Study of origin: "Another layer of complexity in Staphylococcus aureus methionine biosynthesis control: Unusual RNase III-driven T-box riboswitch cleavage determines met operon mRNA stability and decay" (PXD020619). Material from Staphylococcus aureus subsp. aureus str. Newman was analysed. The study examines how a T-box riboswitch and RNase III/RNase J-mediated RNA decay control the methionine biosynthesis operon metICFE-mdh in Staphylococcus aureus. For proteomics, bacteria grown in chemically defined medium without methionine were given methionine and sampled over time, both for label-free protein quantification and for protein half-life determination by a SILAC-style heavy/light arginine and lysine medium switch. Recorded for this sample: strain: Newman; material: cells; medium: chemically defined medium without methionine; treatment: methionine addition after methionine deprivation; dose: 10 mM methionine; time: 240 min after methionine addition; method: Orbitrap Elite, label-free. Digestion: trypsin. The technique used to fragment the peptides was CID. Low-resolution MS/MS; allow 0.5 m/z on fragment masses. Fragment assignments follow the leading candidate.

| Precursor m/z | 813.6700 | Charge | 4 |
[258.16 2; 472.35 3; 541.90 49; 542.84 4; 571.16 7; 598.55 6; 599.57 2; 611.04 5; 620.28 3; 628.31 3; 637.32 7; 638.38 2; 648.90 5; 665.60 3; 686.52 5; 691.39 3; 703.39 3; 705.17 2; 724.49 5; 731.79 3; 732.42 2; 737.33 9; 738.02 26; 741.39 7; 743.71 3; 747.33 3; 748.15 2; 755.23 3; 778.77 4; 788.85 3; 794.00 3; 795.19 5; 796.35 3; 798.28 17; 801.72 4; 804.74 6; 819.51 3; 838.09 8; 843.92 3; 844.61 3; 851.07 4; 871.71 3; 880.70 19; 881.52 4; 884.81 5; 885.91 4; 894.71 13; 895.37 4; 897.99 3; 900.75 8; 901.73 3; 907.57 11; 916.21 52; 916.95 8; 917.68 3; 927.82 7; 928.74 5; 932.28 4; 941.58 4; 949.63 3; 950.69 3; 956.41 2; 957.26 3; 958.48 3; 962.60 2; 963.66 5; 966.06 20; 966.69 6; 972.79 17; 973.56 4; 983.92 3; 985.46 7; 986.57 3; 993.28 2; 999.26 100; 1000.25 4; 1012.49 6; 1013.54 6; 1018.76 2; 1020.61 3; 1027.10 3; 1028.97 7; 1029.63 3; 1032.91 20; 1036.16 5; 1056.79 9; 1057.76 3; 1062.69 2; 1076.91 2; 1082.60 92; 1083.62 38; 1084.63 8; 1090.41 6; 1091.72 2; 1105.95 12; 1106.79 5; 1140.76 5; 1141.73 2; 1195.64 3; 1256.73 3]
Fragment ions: [(637.32, "y5+"), (985.46, "y9+"), (1082.60, "y10+ +P"), (541.90, "y10++"), (1195.64, "y11+ +I"), (1056.79, "y19++"), (894.71, "y25+++"), (966.06, "y27+++ +DV"), (1032.91, "y29+++ +TV"), (258.16, "b2+ +[+57.0215]-VT"), (472.35, "b4+ +VD"), (628.31, "b6+ +VG"), (941.58, "b9+ +IAE"), (1012.49, "b10+ +A"), (1140.76, "b11+ +K"), (880.70, "b16++"), (916.21, "b17++ +A"), (972.79, "b18++ +L"), (999.26, "y28+++ or y18-H2O++"), (638.38, "y5+ 13C"), (986.57, "y9+ 13C"), (1083.62, "y10+ 13C"), (1141.73, "b11+ 13C")]
Call: [+57.0215]-VTVDVGIAEAKPEDYDALLIPGGFSPDHLR
Est. probability: 0.80
Close rivals: anything else (prob. 0.20)
Neutral mass: 3250.651 Da